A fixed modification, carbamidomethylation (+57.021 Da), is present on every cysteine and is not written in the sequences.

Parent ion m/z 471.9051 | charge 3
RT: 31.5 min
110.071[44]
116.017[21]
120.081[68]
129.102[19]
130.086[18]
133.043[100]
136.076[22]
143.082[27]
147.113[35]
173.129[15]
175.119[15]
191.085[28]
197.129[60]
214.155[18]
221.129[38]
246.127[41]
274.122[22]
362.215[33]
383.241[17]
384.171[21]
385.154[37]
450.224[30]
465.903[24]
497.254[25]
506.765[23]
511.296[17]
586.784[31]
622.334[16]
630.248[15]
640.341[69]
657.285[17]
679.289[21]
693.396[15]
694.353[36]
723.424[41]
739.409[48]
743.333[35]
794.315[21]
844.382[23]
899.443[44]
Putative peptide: QLCLCVEQHVK
Probability: 99%
Alternatives: n/a
PTMs: only the fixed ones; Mass error: +2.1 ppm; Matched intensity: 57%; Protein match: Microtubule-actin cross-linking factor 1, isoforms 1/2/3/4 (Macf1, Q9QXZ0); Taxon: Mus musculus; Stretches of unproven order: Q1-L2, H9-V10
Explained peaks:
mz,ion
110.071,imm H
129.102,y1-H2O
130.086,y1-NH3
133.043,imm C(cam)
147.113,y1
214.155,a2
246.127,int. LC-CO
274.122,int. LC
383.241,y3
384.171,b3-H2O
385.154,b3-NH3
450.224,y7²⁺
465.903,prec-H2O³⁺
497.254,b4-H2O
506.765,y8²⁺
511.296,y4
586.784,y9²⁺
622.334,y5-H2O
640.341,y5
657.285,b5-H2O
739.409,y6
899.443,y7

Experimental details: Species of origin: Mus musculus. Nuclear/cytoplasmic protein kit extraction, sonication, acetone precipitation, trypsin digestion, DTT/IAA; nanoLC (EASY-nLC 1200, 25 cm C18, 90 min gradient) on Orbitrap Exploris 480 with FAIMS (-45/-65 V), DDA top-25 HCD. Recorded for this sample: material: primary myoblasts; genotype: floxed control (Tnf flox); time: 2 days differentiation; extract: nuclear protein fraction. Proteins were digested with trypsin. Fragmentation: HCD; instrument: Orbitrap Exploris 480.